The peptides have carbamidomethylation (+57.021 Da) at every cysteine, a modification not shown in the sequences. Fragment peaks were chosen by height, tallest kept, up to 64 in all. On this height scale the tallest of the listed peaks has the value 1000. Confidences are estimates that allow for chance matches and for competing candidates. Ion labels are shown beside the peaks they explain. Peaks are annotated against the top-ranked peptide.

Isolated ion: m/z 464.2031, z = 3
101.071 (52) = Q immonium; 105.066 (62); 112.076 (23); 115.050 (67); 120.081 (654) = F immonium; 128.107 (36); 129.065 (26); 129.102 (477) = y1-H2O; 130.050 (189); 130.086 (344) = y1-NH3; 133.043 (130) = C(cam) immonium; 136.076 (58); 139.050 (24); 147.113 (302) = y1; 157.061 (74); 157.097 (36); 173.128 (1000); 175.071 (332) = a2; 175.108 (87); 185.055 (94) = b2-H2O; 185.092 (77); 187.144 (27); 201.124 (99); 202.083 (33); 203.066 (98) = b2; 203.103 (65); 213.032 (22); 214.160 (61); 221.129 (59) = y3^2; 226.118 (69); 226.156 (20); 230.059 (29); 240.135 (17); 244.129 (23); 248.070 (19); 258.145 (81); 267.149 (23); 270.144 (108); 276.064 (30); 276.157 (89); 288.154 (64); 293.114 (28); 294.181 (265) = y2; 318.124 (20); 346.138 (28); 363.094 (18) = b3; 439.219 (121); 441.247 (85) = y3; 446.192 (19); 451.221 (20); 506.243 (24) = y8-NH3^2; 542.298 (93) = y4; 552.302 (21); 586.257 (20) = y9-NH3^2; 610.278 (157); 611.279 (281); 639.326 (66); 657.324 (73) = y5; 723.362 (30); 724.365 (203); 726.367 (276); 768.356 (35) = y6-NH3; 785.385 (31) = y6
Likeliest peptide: DSCDKQDTFFK
Est. probability: 99%
Precursor error: +0.3 ppm
Share of listed intensity explained: 45%
Cleavages seen: 8 of 10
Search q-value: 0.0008
Protein: Vitellogenin domain-containing protein (DPMN_192633, A0A9D4BFA6)
Protein's organism: Dreissena polymorpha
Observed mass: 1389.587 Da
Probable second peptide in the scan: SLSSIYEK (2+, m/z 463.74): b2 201.124, y2 276.157, b3 288.154, y3 439.219, y4 552.302, y6 726.367

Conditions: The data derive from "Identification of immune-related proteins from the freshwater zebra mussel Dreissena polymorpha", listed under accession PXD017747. Species of origin: Dreissena polymorpha. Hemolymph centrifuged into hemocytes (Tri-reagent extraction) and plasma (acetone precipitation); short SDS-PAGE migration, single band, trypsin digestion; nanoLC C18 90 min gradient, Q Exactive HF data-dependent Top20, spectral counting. Digestion of the proteins employed trypsin. Instrument: Q Exactive HF.